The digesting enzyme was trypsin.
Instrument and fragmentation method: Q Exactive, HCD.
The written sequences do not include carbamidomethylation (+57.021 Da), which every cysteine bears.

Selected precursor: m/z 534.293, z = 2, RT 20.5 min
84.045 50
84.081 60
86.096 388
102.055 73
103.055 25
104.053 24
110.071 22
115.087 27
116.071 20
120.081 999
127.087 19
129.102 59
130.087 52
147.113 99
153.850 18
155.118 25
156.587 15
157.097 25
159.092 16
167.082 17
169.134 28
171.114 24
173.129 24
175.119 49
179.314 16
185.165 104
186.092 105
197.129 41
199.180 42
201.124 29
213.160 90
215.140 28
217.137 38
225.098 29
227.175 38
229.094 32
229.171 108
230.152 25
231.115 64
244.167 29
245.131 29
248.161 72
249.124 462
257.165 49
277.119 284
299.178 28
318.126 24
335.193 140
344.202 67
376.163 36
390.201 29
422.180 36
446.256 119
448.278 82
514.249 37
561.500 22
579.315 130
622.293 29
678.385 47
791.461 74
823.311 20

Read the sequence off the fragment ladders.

The neutral mass is 1066.571 Da for the 2+ precursor at m/z 534.293.

The y-ion series, read from the C-terminus, with a start of 19.018 (water plus a proton):
y1 147.113: +128.095 = K
y2 248.161: +101.048 = T
y3 335.193: +87.032 = S
y4 448.278: +113.085 = L/I
y5 579.315: +131.037 = M
y6 678.385: +99.070 = V
y7 791.461: +113.076 = L/I
Delta (MH+ - last y): 276.12 = perhaps E + F (order unknown)

b ladder, starting at 1.007 for a proton, read from the N-terminus:
b2 277.119: +276.112 = perhaps E + F (order unknown)
b3 390.201: +113.082 = L/I

What the steps support is [276.112 Da]LVMLSTK; they leave the rest open. L stands for leucine or isoleucine, which have the same mass.

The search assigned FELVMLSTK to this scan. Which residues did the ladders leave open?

276.112: FE, 276.111 by calculation
Whole peptide: calculated 1066.573 Da, measured 1066.571.

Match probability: 99%
Fragment assignments: 84.045 = E-H2O immonium, 84.081 = K-NH3 immonium, 86.096 = L/I immonium, 102.055 = E immonium, 104.053 = M immonium, 120.081 = F immonium, 129.102 = y1-H2O, 130.087 = y1-NH3, 147.113 = y1, 173.129 = int(LS-CO), 185.165 = int(LV-CO), 201.124 = int(LS), 213.160 = int(LV), 217.137 = int(ML-CO), 230.152 = y2-H2O, 231.115 = int(VM), 245.131 = int(ML), 248.161 = y2, 249.124 = a2, 277.119 = b2, 335.193 = y3, 344.202 = int(LVM), 390.201 = b3, 448.278 = y4, 579.315 = y5, 678.385 = y6, 791.461 = y7